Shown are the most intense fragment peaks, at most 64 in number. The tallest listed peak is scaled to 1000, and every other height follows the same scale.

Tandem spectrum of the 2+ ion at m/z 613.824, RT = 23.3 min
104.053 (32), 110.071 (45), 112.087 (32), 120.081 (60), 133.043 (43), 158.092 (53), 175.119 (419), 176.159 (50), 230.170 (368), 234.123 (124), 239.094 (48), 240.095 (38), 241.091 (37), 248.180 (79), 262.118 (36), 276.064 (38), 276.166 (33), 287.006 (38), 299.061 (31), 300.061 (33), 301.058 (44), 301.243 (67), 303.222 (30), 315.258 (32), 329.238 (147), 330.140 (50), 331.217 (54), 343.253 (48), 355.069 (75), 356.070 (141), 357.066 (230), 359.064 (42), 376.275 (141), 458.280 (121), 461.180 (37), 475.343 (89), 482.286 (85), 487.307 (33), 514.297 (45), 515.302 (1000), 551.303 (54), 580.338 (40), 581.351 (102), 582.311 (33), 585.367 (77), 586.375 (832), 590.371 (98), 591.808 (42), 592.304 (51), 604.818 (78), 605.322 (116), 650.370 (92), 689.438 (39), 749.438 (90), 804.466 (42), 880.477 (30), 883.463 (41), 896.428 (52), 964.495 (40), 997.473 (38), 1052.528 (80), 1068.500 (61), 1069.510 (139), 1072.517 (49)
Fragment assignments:
175.119 → y1+ +R
896.428 → y8+
331.217 → b1+ +(+229.16)-T
551.303 → b3+ +GY
650.370 → b4+ +V
749.438 → b5+ +V
880.477 → b6+ +M
1052.528 → b8+ +GD
158.092 → y1-NH3+
330.140 → y3-NH3+
461.180 → y4-NH3+
303.222 → a1+
604.818 → precursor-H2O++
104.053 → immonium M
112.087 → immonium R-NH3
230.170 → cleaved tag
605.322 → precursor-H2O++ isotope
Peptide: (+229.16)-TGYVVMGDR [99%]
Chemical formula: C50[13C]4H88N13[15N]O16S
Share of listed intensity explained: 26%
Bonds covered: 6 of 8
Neutral mass: 1225.633 Da
Stretches of unproven order: G2-Y3, G7-D8

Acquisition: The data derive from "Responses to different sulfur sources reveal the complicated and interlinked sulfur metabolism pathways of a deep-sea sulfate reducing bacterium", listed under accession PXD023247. Organism(s): Oceanidesulfovibrio marinus. Cells lysed by sonication in 8 M urea; reduced, alkylated, trypsin digested; TMT labelled, pooled; high-pH reverse-phase fractionation; nanoLC-MS/MS on Q Exactive Plus, NSI positive mode, data-dependent acquisition. Experimental condition: run type: fraction series; strain: CS1; material: cells. Digestion: trypsin. The mass spectrometer used was Q Exactive Plus, with HCD as the fragmentation method.